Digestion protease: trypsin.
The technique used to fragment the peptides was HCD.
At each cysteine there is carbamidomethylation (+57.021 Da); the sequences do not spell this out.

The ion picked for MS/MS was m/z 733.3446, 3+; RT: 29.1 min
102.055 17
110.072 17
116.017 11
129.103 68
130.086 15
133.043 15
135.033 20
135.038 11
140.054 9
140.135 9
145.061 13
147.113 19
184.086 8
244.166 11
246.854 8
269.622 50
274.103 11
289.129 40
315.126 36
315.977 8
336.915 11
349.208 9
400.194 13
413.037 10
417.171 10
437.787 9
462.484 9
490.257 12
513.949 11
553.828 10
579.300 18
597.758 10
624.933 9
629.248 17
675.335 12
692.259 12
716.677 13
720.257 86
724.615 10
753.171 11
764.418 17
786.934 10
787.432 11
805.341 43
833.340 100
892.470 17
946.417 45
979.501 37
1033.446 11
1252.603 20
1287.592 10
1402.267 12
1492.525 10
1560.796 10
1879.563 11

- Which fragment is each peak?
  {"147.113": "y1", "349.208": "y3", "579.300": "y5", "764.418": "y7", "892.470": "y9", "979.501": "y10", "490.257": "y10^2", "1252.603": "y13", "400.194": "b3", "720.257": "b5", "833.340": "b6", "417.171": "b6^2", "946.417": "b7", "1033.446": "b8", "129.103": "y1-H2O", "130.086": "y1-NH3", "692.259": "a5", "805.341": "a6", "145.061": "int(SG)", "274.103": "int(SGE)", "102.055": "imm. E", "133.043": "imm. C(cam)"}

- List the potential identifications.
  RDQCCIISGESGAGKTETTK, near certain

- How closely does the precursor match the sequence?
  Taking 733.3441 as the calculated m/z, the error equals +0.7 ppm.

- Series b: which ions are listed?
  b3, b5, b6, b7 and b8.

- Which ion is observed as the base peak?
  The identity of the m/z 833.340 peak is b6: the first 6 residues (RDQCCI), charge 1+.